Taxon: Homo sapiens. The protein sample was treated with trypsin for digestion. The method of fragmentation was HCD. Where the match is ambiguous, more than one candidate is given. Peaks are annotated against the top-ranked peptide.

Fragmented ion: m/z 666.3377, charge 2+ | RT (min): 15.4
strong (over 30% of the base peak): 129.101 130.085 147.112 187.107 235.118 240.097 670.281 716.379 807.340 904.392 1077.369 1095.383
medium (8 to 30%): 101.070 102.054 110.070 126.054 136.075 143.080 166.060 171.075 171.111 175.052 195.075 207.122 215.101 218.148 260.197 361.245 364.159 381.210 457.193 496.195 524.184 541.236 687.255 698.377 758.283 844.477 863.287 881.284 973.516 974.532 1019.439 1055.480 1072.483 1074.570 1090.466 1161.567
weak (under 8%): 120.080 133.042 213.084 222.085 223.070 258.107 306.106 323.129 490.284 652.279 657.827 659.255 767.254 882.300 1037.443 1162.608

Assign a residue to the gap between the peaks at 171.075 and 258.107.
Gap: 87.032 | Match: serine (S) | Residue mass: 87.032

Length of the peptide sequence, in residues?
The peptide is 11 residues long.

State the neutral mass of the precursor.
M = (m/z − 1.00728) × 2 = 1330.661 Da.

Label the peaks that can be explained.
101.070 = imm. Q | 102.054 = imm. E | 129.101 = y1-H2O | 130.085 = y1-NH3 | 143.080 = a1 | 147.112 = y1 | 171.075 = b1 | 240.097 = b2-H2O | 258.107 = b2 | 260.197 = y2 | 361.245 = y3 | 457.193 = int. PEET | 490.284 = y4 | 657.827 = parent-NH3^2 | 698.377 = y6-H2O | 716.379 = y6 | 844.477 = y7 | 973.516 = y8 | 1072.483 = b9 | 1074.570 = y9

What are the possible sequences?
(ac)-QSTEKPEETLK, probability 0.99